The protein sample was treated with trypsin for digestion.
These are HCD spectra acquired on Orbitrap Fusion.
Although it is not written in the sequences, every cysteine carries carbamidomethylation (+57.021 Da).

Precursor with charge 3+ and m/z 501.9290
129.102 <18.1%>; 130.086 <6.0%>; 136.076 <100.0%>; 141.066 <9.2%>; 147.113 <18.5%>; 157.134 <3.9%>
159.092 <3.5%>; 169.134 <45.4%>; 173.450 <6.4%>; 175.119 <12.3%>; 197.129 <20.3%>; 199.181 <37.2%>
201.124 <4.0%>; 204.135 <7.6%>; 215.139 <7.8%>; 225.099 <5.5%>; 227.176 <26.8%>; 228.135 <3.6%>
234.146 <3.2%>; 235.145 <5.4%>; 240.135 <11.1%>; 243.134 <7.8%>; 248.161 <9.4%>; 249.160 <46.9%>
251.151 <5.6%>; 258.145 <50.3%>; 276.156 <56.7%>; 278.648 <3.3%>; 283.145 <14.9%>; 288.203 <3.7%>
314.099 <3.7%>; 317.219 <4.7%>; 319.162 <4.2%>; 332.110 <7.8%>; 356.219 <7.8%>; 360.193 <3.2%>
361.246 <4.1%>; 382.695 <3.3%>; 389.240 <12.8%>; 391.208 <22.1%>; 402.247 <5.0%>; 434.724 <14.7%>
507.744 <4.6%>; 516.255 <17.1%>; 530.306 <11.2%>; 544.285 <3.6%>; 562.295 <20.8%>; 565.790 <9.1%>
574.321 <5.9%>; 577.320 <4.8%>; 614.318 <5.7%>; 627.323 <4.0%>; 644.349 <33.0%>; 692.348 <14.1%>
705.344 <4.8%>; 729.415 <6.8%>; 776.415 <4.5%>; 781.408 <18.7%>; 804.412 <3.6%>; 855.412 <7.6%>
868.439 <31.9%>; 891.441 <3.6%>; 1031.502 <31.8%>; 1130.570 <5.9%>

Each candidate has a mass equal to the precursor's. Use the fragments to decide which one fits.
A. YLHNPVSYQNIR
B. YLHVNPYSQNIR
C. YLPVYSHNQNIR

Select C (YLPVYSHNQNIR). A count of matched b and y ions gives 5 for A, 6 for B and 14 for C.

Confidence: 99%
Identified fragments: y1 = 175.119, y2 = 288.203, y3 = 402.247, y4 = 530.306, y5 = 644.349, y6 = 781.408, y6++ = 391.208, y7 = 868.439, y7++ = 434.724, y8 = 1031.502, y8++ = 516.255, y9 = 1130.570, y9++ = 565.790, y10++ = 614.318, y5-NH3 = 627.323, y6-NH3++ = 382.695, y8-NH3++ = 507.744, a2 = 249.160, int(PV-CO) = 169.134, int(PV) = 197.129, int(SH) = 225.099, int(NI) = 228.135, int(PVY) = 360.193, imm(Y) = 136.076